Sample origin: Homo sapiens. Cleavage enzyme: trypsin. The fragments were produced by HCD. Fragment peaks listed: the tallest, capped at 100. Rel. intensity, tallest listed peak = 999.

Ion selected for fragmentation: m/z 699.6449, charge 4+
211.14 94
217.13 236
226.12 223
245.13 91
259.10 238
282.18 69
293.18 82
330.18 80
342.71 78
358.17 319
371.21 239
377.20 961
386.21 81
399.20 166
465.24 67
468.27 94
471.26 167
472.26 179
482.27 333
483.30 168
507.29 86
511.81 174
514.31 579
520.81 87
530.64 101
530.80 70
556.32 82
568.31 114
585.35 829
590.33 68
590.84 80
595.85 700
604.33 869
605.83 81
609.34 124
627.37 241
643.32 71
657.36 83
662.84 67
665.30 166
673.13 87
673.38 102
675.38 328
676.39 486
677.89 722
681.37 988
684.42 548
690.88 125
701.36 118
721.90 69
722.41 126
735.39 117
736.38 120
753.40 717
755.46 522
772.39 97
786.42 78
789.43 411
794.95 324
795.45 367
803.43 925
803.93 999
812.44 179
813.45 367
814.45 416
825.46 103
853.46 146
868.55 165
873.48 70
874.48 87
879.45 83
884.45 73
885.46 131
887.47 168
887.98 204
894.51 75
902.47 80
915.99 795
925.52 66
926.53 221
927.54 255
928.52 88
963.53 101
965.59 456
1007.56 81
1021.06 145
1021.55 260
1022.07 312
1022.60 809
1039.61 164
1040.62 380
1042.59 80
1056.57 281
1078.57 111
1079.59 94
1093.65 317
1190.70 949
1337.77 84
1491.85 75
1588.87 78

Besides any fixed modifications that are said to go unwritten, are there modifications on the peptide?
The answer is no.

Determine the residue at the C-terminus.
Lysine (K).

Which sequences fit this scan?
RRPEVDPLPFPGPFPAGPLAVAGGPRK, high

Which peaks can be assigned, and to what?
211.14 internal PL
217.13 internal PF-28
226.12 internal PAG
245.13 internal PF
282.18 internal PLA
293.18 y6^2+
342.71 y7^2+
377.20 b6^2+
399.20 internal PFPG
482.27 b8^2+
483.30 y10^2+
507.29 internal PAGPLA
511.81 y11^2+
514.31 y5
530.80 b9^2+
568.31 b15^3+
585.35 y6
595.85 y13^2+
604.33 b10^2+
609.34 internal PLPFPG
643.32 internal PFPGPF
681.37 b12^2+
684.42 y7
735.39 b6-18
736.38 b6-17
753.40 b6
755.46 y8
794.95 y17^2+
795.45 y17^2+ M+1
803.43 b14^2+
803.93 b14^2+ M+1
887.47 b16^2+
887.98 b16^2+ M+1
915.99 b17^2+
963.53 b8
965.59 y10
1021.06 b19^2+
1022.60 y11
1042.59 b9-18
1056.57 b20^2+
1079.59 y22^2+
1093.65 y12
1190.70 y13
1337.77 y14
1491.85 y16

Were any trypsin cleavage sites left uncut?
Cleavage was missed after R1 and R26, for a total of 2.

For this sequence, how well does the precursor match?
m/z calculated: 699.6421. Resulting error: +3.9 ppm.

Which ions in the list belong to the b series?
b6, b8, b9, b10, b12, b14, b15, b16, b17, b19 and b20.

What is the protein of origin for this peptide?
Steroid hormone receptor ERR1 (ESRRA, P11474), residues 163 to 189.